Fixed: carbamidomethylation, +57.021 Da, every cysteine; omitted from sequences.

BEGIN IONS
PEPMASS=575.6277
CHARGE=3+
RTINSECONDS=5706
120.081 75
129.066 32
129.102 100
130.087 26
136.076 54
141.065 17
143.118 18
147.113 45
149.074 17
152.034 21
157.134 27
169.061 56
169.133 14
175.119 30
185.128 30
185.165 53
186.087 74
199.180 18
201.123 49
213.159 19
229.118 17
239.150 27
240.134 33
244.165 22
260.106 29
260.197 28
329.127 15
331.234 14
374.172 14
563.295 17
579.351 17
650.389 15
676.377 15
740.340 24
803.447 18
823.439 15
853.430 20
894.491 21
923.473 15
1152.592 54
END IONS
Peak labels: 120.081 -> F immonium | 129.102 -> y1-H2O | 130.087 -> y1-NH3 | 147.113 -> y1 | 169.061 -> b2-NH3 | 186.087 -> b2 | 260.197 -> y2 | 331.234 -> y3 | 374.172 -> internal PFE | 579.351 -> y5 | 650.389 -> y6 | 1152.592 -> y10
Best match: GQMQKPFEEATFALK
Assignment confidence: 99%
Runners-up: -
Modifications: none | Chemical formula: C78H121N19O23S | Monoisotopic mass: 1723.8603 Da | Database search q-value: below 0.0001 | Measured neutral mass: 1723.861 Da

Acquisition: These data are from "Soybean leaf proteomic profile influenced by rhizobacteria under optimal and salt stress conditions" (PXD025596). The material is from Glycine max. Experimental condition: material: leaf; setting: growth chamber, vermiculite; time: 28 days after planting. Protease used: trypsin. The peptides were measured on Q Exactive HF.